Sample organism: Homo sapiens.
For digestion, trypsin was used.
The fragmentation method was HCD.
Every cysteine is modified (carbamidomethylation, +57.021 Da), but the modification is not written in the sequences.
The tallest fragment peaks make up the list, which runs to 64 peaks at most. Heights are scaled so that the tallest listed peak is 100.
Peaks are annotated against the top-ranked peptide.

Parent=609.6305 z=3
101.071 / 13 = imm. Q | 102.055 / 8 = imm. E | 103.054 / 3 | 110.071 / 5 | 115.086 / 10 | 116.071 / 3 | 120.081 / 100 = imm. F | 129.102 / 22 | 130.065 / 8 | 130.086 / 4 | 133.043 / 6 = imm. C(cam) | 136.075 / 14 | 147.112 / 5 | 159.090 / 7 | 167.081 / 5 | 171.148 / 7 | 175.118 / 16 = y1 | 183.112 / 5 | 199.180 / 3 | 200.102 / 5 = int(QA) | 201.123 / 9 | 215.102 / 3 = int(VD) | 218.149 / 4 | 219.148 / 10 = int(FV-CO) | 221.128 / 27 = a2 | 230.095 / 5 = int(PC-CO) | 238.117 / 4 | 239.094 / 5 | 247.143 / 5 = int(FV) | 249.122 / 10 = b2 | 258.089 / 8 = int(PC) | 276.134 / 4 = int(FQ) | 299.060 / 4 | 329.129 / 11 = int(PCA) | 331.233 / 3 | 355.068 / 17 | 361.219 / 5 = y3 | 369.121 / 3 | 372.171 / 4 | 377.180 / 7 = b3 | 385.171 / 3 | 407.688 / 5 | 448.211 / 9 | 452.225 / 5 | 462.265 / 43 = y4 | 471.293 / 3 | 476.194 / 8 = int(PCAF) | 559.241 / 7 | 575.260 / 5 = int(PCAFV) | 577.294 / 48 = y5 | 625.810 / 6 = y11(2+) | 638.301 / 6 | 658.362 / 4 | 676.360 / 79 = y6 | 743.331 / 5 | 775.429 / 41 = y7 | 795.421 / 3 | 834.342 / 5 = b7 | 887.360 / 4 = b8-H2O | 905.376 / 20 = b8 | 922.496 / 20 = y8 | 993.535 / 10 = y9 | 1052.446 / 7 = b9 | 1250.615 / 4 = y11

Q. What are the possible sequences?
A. TFQAEPCAFVVDTSVR
Confidence: 99%
Competing matches: n/a

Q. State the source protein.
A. Fibrous sheath-interacting protein 2 (FSIP2, Q5CZC0), residues 578 to 593.

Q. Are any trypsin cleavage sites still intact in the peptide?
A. No.

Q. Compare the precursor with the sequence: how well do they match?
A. Against the calculated m/z of 609.6296, the error is +1.5 ppm.